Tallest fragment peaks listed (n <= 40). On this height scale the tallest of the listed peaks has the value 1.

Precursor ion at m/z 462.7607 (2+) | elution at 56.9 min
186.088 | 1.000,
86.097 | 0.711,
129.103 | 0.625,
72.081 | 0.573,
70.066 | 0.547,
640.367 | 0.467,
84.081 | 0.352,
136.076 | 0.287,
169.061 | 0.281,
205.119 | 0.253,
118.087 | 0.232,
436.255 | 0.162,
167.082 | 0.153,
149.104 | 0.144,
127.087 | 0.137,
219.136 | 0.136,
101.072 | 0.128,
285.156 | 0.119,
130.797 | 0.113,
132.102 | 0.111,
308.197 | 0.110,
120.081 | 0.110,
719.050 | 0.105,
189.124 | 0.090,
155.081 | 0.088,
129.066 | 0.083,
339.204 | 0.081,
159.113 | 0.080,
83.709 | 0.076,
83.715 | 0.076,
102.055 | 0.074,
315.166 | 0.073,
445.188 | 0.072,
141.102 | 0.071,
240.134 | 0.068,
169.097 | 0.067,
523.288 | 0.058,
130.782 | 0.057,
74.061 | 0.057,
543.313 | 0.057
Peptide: GQVPPLQSV
Confidence: near certain, 99%
Modifications: none
Formula: C41H69N11O13
Calculated monoisotopic mass: 923.5076 Da
Mass error: -0.8 ppm
Intensity explained: 60%
Backbone bonds with an ion: 5 of 8
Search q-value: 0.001
Taxon: Homo sapiens
Observed mass: 923.507 Da
Interpreted peaks: 118.087 -> y1, 205.119 -> y2, 543.313 -> y5, 640.367 -> y6, 186.088 -> b2, 285.156 -> b3, 315.166 -> y3-18, 169.061 -> b2-17, 308.197 -> int PPL, 339.204 -> int PLQ, 436.255 -> int PPLQ, 523.288 -> int PPLQS, 70.066 -> immonium P, 72.081 -> immonium V, 86.097 -> immonium L/I, 101.072 -> immonium Q

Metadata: Taxon: Homo sapiens. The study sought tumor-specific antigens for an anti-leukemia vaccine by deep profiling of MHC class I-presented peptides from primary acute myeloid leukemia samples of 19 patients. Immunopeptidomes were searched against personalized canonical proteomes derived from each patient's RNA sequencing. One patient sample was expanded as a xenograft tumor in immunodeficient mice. Recorded for this sample: material: leukemic blasts; clinical group: acute myeloid leukemia; extract: MHC class I peptides. Which protease was used? None; the peptides were measured undigested. The mass spectrometer was Q Exactive HF.